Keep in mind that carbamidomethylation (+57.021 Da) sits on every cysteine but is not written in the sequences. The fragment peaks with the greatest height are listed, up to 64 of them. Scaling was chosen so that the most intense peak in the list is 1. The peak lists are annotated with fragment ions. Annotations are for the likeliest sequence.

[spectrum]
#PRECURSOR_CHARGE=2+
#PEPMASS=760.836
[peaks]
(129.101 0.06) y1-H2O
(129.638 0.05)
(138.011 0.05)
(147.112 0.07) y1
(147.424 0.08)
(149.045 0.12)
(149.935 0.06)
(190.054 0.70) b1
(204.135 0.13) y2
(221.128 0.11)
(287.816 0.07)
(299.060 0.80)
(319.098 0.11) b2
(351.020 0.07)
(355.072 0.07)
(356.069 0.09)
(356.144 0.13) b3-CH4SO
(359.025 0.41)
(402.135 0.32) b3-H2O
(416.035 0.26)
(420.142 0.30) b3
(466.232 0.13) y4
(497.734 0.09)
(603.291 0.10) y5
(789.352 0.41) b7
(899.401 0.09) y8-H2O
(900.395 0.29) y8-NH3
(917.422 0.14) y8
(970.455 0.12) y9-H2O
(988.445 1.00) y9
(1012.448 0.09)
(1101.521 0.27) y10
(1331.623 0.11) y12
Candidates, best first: {"[Acetyl]-M[Oxidation]ETLAQGEHFDGK": 0.99}
PTMs: acetylation on the N-terminus and oxidation on M1 | Theoretical neutral mass: 1519.6613 Da | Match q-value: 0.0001

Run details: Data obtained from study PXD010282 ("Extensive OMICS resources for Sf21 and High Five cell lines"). Species listed for the study: Spodoptera frugiperda and Trichoplusia ni. Experimental condition: strain: High Five; material: cells; extract: tryptic peptides, high pH reversed-phase prefractionated; method: MaxQuant Andromeda peak list, HCD FTMS. Protein cleavage by trypsin. Note that fragments of known charge are reported as if singly charged.